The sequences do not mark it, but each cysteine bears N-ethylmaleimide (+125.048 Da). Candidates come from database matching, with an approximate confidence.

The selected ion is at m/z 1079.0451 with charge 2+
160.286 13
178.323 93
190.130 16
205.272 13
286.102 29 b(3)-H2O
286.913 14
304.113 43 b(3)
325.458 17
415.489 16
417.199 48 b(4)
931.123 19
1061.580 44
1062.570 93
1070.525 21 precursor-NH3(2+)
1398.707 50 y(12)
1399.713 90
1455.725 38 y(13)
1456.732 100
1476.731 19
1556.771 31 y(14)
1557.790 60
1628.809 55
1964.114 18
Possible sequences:
1. SSEIIATGPGSDLCIVNVTR (prob. 90%)
Chemical formula: C91H153N25O33S | Calculated mass: 2156.0783 Da | Mass error: -1.2 ppm | Cleavages seen: 5 of 19 | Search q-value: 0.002 | Neutral mass: 2156.076 Da | Residues the ladder does not order: S1-E3, I5-A6, P9-R20

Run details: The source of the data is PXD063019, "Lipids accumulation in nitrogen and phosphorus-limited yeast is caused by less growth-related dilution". The study covers Yarrowia lipolytica and Rhodotorula toruloides. Sample details: strain: IFO0880; material: cells; method: label-free data-dependent acquisition, Orbitrap Fusion Lumos. The proteins were cleaved with trypsin. The technique used to fragment the peptides was HCD.